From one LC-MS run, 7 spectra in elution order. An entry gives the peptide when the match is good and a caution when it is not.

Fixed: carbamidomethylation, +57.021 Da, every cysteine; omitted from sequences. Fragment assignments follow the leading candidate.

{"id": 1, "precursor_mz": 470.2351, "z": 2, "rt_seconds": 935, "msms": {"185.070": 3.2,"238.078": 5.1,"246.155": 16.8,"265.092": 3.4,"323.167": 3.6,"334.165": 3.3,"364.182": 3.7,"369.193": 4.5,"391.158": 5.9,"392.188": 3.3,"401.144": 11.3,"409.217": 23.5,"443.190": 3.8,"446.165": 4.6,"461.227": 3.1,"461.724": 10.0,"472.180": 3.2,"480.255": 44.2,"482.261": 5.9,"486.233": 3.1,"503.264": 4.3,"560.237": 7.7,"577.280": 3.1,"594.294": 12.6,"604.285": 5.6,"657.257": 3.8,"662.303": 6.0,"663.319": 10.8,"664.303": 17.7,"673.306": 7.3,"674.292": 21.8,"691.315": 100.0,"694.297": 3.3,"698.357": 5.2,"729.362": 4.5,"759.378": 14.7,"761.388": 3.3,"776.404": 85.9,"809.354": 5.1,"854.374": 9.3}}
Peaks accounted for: y2 +AR at 246.155, y3 +Y at 409.217, y4 +A at 480.255, y5 +N at 594.294, y6 +S[Dehydrated] at 663.319, y7 +L at 776.404, y3-NH3 at 392.188, y7-NH3 at 759.378, b4-NH3 at 443.190, prec-H2O^2 at 461.227, prec-NH3^2 at 461.724
Sequences that fit:
  YLS[Dehydrated]NAYAR: uncertain, 55%
Neutral mass: 938.456 Da

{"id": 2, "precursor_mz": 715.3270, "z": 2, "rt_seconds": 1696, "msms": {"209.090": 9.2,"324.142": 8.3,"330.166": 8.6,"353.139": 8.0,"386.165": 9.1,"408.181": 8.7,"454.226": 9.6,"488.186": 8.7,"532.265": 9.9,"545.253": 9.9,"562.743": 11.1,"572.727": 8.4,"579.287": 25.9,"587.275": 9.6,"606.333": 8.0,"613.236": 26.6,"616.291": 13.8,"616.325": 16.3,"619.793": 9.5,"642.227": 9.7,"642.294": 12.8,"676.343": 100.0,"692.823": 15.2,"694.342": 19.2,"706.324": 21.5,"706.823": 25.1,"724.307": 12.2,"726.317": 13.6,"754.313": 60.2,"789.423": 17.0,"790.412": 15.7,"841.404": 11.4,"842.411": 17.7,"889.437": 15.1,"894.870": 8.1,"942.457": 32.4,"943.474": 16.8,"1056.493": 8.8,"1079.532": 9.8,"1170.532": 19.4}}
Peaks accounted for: y5 at 579.287, y6 +P at 676.343, y7 +I at 789.423, b6 at 754.313, a6 at 726.317, prec-H2O^2 at 706.324, prec-H2O^2 M+1 at 706.823
Sequences that fit:
  W[Oxidation]GDEHIPGSPYR: outside chance, 35%
Neutral mass: 1428.639 Da

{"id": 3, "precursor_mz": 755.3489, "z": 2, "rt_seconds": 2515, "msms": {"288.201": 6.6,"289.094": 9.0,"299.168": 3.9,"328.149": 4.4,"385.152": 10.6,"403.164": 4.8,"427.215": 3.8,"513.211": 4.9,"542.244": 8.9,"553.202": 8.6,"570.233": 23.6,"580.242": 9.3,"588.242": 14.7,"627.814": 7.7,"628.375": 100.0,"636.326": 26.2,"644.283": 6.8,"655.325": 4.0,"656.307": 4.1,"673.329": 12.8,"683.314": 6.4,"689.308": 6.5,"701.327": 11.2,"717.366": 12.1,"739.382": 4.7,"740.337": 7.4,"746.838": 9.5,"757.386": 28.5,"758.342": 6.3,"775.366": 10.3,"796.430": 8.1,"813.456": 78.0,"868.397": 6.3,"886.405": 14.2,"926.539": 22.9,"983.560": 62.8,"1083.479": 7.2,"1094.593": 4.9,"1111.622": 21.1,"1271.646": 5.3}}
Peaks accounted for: y5 at 580.242, y9 at 1083.479, y11^2 +EV at 656.307, b3 +PTE at 328.149, b4 +V at 427.215, b5 +D at 542.244, b6 +F at 689.308, prec-NH3^2 at 746.838
Sequences that fit:
  PTEVDFLQGDCTK: favoured, 75%
Neutral mass: 1508.683 Da

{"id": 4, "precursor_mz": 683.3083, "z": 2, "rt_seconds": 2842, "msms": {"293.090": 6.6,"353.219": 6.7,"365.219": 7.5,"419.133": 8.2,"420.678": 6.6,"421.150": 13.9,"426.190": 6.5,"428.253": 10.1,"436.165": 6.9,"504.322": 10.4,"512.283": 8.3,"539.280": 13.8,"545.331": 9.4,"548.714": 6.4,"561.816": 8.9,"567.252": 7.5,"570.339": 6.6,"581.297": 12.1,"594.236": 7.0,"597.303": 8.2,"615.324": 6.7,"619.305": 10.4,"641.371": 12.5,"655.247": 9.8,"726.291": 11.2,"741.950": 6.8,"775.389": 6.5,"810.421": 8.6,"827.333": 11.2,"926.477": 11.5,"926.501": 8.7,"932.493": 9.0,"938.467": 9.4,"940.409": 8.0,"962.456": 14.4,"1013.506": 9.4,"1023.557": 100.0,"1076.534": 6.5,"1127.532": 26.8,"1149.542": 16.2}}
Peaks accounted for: y2 +CN at 293.090, y3 +Q at 421.150, y5 +SF at 655.247, y6 +A at 726.291, y7 +T at 827.333, y8 +L at 940.409, b6 at 539.280
Sequences that fit:
  ADAPALTASFQCN: secure, 99%
Neutral mass: 1364.602 Da

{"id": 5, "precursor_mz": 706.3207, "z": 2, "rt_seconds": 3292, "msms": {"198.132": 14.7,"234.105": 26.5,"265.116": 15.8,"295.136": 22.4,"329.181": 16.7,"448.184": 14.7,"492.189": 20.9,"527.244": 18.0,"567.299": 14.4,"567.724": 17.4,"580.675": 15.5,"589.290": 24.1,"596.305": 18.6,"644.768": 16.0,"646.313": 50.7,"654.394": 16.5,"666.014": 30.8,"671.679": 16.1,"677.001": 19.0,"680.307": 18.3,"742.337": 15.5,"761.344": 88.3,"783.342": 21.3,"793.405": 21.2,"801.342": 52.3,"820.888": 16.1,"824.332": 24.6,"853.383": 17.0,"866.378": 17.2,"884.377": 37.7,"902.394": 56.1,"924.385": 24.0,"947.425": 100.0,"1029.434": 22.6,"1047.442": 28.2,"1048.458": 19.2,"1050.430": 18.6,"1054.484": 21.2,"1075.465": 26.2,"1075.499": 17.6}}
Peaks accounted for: y2 +TN at 234.105, y6 at 742.337, y9 +PTN at 1054.484, b7 at 801.342, b8 +T at 902.394, y3-H2O at 329.181, b7-H2O at 783.342, b8-H2O at 884.377, b9-H2O at 1047.442, internal TNMT at 448.184
Sequences that fit:
  ELDPTNMTYITN: probable, 85%
Neutral mass: 1410.627 Da

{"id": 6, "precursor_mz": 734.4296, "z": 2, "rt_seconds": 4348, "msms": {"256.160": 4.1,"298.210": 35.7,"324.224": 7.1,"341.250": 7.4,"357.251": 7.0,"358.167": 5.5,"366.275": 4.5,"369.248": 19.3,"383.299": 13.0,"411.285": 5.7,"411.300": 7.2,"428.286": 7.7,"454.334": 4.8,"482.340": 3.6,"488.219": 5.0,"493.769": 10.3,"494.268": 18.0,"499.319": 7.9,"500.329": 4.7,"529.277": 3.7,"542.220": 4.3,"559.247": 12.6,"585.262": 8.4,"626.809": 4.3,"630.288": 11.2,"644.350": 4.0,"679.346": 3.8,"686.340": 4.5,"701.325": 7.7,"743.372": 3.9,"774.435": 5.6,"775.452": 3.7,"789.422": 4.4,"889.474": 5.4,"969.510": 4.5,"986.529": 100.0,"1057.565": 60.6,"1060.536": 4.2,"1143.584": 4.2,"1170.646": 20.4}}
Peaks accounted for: y3 +PLK at 357.251, y4 +A at 428.286, y5 +A at 499.319, y8 +DQF at 889.474, y9 +P at 986.529, y9^2 at 493.769, y10 +A at 1057.565, y11 +L at 1170.646, b3 +IAL at 298.210, b4 +L at 411.300, b5 +A at 482.340, y9-NH3 at 969.510, a4 at 383.299, internal ALLA at 369.248, internal PDQFA at 559.247, internal PDQFAA at 630.288
Sequences that fit:
  IALLAPDQFAAPLK: secure, 99%
Neutral mass: 1466.845 Da

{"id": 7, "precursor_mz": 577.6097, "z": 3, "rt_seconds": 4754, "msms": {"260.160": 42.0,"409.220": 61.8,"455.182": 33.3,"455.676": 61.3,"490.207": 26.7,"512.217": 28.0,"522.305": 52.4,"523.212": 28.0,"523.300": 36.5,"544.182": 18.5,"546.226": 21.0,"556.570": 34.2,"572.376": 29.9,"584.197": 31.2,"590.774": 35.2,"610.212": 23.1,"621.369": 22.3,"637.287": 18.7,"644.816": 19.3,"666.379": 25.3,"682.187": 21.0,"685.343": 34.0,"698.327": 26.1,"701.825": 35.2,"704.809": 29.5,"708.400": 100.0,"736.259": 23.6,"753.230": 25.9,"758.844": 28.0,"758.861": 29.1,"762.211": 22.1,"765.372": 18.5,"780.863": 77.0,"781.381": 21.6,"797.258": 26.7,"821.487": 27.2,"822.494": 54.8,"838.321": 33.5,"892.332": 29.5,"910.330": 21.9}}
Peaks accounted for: y3 +AYR at 409.220, y4 +L at 522.305, y5 +V at 621.369, y6 +S at 708.400, y7 +I at 821.487, y12^2 at 701.825, y14^2 +GT at 780.863, b8 at 797.258, b9 +I at 910.330, b9-H2O at 892.332
Sequences that fit:
  GLGTDEDAIISVLAYR with a calcium ion in place of two protons (+37.947 Da) (unlocalised): probable, 90%
Neutral mass: 1729.807 Da

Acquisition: The sample analysed here came from Homo sapiens. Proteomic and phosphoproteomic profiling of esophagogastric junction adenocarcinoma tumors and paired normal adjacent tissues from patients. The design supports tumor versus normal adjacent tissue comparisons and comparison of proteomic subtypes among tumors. The sample: material: esophagogastric junction tissue. Proteins were proteolysed with trypsin. MS used: autoflex.